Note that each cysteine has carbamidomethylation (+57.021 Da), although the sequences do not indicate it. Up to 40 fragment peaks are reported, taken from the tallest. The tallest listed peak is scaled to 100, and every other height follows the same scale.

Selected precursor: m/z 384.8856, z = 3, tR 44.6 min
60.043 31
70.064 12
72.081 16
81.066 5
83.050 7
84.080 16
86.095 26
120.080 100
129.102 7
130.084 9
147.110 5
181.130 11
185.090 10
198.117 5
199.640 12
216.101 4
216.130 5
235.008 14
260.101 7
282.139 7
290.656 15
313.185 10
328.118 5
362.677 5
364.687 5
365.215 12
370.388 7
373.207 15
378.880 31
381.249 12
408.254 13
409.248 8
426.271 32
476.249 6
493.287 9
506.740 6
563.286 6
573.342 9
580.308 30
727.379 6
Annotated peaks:
365.22: y3 +FAK
580.31: y5 +SQ
290.66: y5^2+
727.38: y6 +F
313.19: b3 +KSP
426.27: b4 +L
573.34: b5 +F
129.10: y1-H2O
130.08: y1-NH3
476.25: y4-NH3
563.29: y5-NH3
282.14: y5-NH3^2+
408.25: b4-H2O
409.25: b4-NH3
378.88: prec-H2O^3+
185.09: internal SP
60.04: imm. S
70.06: imm. P
84.08: imm. K-NH3
86.10: imm. L/I
120.08: imm. F
Leading candidate: KSPLFSQFAK
Confidence: 90%
Molecular formula: C55H85N13O14 | Error: +0.9 ppm | Bond coverage: 4 of 9 | Source protein: ATP synthase subunit O (L484_012522, W9QMG5) | Location: 137-146 | Precursor neutral mass: 1151.635 Da | Stretches of unproven order: K1-P3, S6-Q7, F8-K10

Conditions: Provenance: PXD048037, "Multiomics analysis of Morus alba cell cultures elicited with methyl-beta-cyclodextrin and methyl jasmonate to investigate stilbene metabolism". This one is from Morus alba. The sample: material: suspension culture cells; extract: total protein, phenol extraction, tryptic digest. Digestion of the proteins employed trypsin. The spectra come from 6550 iFunnel Q-TOF LC/MS, and fragmentation was by CID.